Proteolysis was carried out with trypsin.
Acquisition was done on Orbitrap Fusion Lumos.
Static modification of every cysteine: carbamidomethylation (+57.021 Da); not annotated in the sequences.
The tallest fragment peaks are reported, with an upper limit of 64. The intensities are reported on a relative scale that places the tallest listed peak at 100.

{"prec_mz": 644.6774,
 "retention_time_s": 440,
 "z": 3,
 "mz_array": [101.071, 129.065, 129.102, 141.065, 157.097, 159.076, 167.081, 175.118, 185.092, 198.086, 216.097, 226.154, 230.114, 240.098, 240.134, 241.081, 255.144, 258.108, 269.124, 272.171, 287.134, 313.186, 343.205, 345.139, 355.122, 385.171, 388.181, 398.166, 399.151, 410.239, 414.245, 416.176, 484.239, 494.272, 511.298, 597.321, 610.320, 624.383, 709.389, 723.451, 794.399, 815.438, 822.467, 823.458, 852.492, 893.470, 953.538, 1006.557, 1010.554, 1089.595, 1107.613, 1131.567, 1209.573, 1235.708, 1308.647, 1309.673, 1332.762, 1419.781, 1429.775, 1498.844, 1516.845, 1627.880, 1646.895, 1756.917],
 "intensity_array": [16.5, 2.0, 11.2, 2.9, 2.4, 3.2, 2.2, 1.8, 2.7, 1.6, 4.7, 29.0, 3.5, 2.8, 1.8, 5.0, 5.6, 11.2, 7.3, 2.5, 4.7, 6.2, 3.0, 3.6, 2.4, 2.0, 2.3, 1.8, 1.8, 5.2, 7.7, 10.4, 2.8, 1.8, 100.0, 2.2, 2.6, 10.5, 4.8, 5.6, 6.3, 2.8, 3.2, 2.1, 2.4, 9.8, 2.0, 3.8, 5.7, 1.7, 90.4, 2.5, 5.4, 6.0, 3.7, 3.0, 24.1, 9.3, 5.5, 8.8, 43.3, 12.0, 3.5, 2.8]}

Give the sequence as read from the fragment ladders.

Charge 3+ and m/z 644.6774 put the neutral mass of the precursor at 1931.010 Da.

The y-ion series, read from the C-terminus, with a start of 19.018 (water plus a proton):
y1 175.118: +156.100 = R
y2 272.171: +97.053 = P
y3 343.205: +71.034 = A
y4 414.245: +71.040 = A
y5 511.298: +97.053 = P
y6 624.383: +113.085 = L/I
y7 723.451: +99.068 = V
y8 852.492: +129.041 = E
y9 953.538: +101.046 = T
y10 1010.554: +57.016 = G
y11 1107.613: +97.059 = P
y12 1235.708: +128.095 = K
y13 1332.762: +97.054 = P
y14 1419.781: +87.019 = S
y15 1516.845: +97.064 = P
Going from the last y ion to the whole peptide (MH+): 415.17 = a gap, not read here

b fragments, read from the N-terminus, starting with one proton (1.007):
b2 159.076: +158.069 = a gap consistent with A + S, or G + T
b3 287.134: +128.058 = Q
b4 416.176: +129.042 = E
b 1209.573: +793.397 = a gap, not read here
b 1308.647: +99.074 = V

That gives [158.069 Da]QEPSPKPGTEVLPAAPR; these steps do not settle the rest. L = Leu or Ile.

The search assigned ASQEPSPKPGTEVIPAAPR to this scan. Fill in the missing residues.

AS weighs 158.069, for the gap of 158.069.
Whole peptide: calculated 1931.011 Da, measured 1931.010.

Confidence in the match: 0.99
Peak annotations: 101.071 -> immonium Q, 141.065 -> b2-H2O, 157.097 -> internal-PS-CO, 159.076 -> b2, 167.081 -> internal-PS-H2O, 175.118 -> y1, 185.092 -> internal-PS, 198.086 -> internal-SQ-H2O, 216.097 -> internal-SQ, 226.154 -> internal-PK, 230.114 -> internal-QE-CO, 240.098 -> internal-QE-H2O, 240.134 -> internal-PAA, 255.144 -> y2-NH3, 258.108 -> internal-QE, 269.124 -> b3-H2O, 272.171 -> y2, 287.134 -> b3, 313.186 -> internal-SPK, 343.205 -> y3, 345.139 -> internal-SQE, 385.171 -> internal-PGTE, 388.181 -> a4, 398.166 -> b4-H2O, 399.151 -> b4-NH3, 410.239 -> internal-PSPK, 414.245 -> y4, 416.176 -> b4, 484.239 -> internal-PGTEV, 494.272 -> y5-NH3, 511.298 -> y5, 597.321 -> internal-PGTEVI, 610.320 -> internal-PKPGTE, 624.383 -> y6, 723.451 -> y7, 852.492 -> y8, 953.538 -> y9, 1010.554 -> y10, 1089.595 -> y11-H2O, 1107.613 -> y11, 1209.573 -> b12, 1235.708 -> y12, 1308.647 -> b13, 1332.762 -> y13, 1419.781 -> y14, 1498.844 -> y15-H2O, 1516.845 -> y15, 1627.880 -> y16-H2O, 1756.917 -> y17-NH3